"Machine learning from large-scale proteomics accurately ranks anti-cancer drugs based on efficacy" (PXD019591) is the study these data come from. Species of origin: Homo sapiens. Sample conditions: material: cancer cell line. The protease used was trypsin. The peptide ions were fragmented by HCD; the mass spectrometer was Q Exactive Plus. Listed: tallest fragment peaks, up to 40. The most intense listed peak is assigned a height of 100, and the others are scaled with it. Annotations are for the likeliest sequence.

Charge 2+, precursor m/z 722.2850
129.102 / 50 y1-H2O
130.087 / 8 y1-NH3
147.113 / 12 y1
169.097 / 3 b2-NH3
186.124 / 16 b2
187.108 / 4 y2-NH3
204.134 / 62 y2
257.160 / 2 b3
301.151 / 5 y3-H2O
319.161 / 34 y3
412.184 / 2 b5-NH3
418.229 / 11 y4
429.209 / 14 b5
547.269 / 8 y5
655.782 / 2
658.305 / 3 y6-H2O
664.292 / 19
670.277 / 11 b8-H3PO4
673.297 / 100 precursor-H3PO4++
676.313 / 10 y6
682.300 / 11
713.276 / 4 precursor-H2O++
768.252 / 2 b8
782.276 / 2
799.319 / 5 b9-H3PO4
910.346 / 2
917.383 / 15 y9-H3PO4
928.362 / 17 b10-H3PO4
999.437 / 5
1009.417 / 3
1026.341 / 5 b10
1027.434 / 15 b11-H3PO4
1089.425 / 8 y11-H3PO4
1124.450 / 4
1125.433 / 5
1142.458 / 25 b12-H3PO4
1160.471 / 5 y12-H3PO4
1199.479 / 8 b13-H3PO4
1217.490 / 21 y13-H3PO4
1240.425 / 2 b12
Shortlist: {"KGAGDGS[+79.9663]DEEVDGK": 0.99}
Molecular formula: C53H87N16O29P
Calculated mass: 1442.5562 Da
Share of listed intensity explained: 90%
Bonds covered: 9 of 13
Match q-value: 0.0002
Source protein: Myosin-9 (MYH9, P35579)
Position in protein: 1937-1950
Neutral mass: 1442.555 Da
Order not fixed by the main ion series: K1-G2, G4-D5, G6-D8